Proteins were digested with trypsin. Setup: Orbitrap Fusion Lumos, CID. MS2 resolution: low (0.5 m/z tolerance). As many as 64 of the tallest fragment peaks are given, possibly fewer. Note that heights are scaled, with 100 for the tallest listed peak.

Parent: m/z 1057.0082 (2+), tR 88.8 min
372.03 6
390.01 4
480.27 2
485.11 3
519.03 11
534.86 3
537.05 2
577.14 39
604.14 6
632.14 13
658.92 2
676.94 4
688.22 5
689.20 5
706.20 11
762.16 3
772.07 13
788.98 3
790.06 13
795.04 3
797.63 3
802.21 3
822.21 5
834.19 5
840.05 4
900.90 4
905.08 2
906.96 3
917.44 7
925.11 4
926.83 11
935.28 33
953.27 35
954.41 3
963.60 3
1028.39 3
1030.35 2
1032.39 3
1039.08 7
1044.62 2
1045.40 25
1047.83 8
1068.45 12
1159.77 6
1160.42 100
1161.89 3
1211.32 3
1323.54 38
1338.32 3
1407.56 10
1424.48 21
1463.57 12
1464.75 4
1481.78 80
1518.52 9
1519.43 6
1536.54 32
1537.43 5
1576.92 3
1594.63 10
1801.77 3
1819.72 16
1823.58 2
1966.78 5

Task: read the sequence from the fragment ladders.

The precursor's neutral mass is 2112.002 Da, given m/z 1057.0082 and charge 2+.

y ladder as read from the C-terminus, with water plus a proton (19.018) as the base:
y? 480.27: +461.25 = a gap of unknown composition
y? 577.14: +96.87 = P
y? 706.20: +129.06 = E
y? 834.19: +127.99 = K/Q
y? 1045.40: +211.21 = a gap that may be N + P (this step gives no order)
y? 1160.42: +115.02 = D
y? 1323.54: +163.12 = Y
y? 1424.48: +100.94 = T
y? 1481.78: +57.30 = G
y? 1594.63: +112.85 = L/I
From the end of the y ladder to the whole peptide (MH+): 518.38 = a gap of unknown composition

b ions: N-terminus first, starting mass one proton (1.007):
b? 390.01: +389.00 = a gap of unknown composition
b? 519.03: +129.02 = E
b? 632.14: +113.11 = L/I
b? 790.06: +157.92 = a gap that may be A + S, or G + T (this step gives no order)
b? 953.27: +163.21 = Y
b? 1068.45: +115.18 = D
b? 1407.56: +339.11 = a gap of unknown composition
b? 1536.54: +128.98 = E
b? 1819.72: +283.18 = a gap that may be P + W (this step gives no order)
b? 1966.78: +147.06 = F
Spacing between the final b ion and MH+ minus water: 128.22 = K/Q

b 1819.72 plus y 480.27 differs from the neutral mass plus two protons by 185.97 = a gap that may be W, or A + D, or E + G, or S + V (this step gives no order)

Result: <gap 389.00>ELGTYD<gap 211.21>(K/Q)EP<gap 185.97>F(K/Q), incomplete where a mass is shown. Mass does not tell L from I, so L stands for either.

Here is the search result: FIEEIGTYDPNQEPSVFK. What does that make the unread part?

389.00 Da is FIE, whose residues add up to 389.195.
211.21 Da is PN, whose residues add up to 211.096.
185.97 Da is SV, whose residues add up to 186.100.
Total: 2112.005 Da calculated, 2112.002 Da from the precursor.

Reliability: high
Identified fragments: y10 = 1160.42 | y13 = 1481.78 | y5 = 577.14 | y11 = 1323.54 | b8 = 953.27 | b8-H2O = 935.28 | b13 = 1536.54 | y9 = 1045.40 | y12 = 1424.48 | b16 = 1819.72 | b7-H2O = 772.07 | b5 = 632.14 | b7 = 790.06 | b9 = 1068.45 | y13-H2O = 1463.57 | b4 = 519.03 | y6 = 706.20 | y16++ = 926.83 | y14 = 1594.63 | b12 = 1407.56 | b13-H2O = 1518.52 | precursor-H2O++ = 1047.83 | b3-H2O = 372.03 | a5 = 604.14 | b13 iso1 = 1537.43 | b17 = 1966.78 | y6-H2O = 688.22 | y7 = 834.19 | y13-H2O iso1 = 1464.75 | b3 = 390.01 | b16-H2O = 1801.77 | a7 = 762.16 | y9-NH3 = 1028.39 | b8 iso1 = 954.41 | y4 = 480.27